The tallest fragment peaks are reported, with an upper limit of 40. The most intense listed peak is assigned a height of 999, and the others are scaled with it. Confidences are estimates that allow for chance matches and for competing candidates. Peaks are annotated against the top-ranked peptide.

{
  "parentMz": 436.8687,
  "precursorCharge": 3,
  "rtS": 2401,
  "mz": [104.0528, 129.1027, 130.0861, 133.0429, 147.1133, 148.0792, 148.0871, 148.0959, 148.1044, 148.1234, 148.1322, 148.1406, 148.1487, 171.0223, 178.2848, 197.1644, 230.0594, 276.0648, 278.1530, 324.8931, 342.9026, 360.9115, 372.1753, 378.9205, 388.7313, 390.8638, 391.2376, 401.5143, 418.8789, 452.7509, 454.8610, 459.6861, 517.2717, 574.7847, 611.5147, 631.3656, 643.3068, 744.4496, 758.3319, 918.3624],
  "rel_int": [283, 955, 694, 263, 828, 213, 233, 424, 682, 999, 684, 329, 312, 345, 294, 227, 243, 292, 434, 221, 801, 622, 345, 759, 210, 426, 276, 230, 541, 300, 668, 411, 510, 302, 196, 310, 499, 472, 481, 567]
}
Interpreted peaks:
y1-H2O 129.1027
y1 147.1133
y1-NH3 130.0861
b7 918.3624
y8^2+ 517.2717
y2 278.1530
b7^2+ 459.6861
y9^2+ 574.7847
y7^2+ 452.7509
b2 276.0648
imm(M) 104.0528
y3 391.2376
a1 133.0429
Proposed peptide: C(cam)DEERLDIMK (prob. 0.99)
Theoretical neutral mass: 1307.5850 Da
Precursor error: -0.5 ppm
Intensity explained: 34%
Source protein: Dual E2 ubiquitin-conjugating enzyme/E3 ubiquitin-protein ligase BIRC6 (BIRC6, Q9NR09)
Position in protein: 4601-4610
Organism: Homo sapiens
Order not fixed by the main ion series: E4-D7

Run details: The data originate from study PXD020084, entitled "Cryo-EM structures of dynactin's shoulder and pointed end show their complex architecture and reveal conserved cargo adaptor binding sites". The sample analysed here came from Homo sapiens. Recorded for this sample: run type: fraction series; material: purified dynactin complex from brain; treatment: BS3 crosslinking; dose: 1.5 mM BS3; time: 2 hours crosslinking at 4 °C; extract: strong cation exchange crosslink enrichment; fraction: SCX fractions 18-19. The enzyme used for digestion was trypsin. Recorded on Orbitrap Fusion Lumos.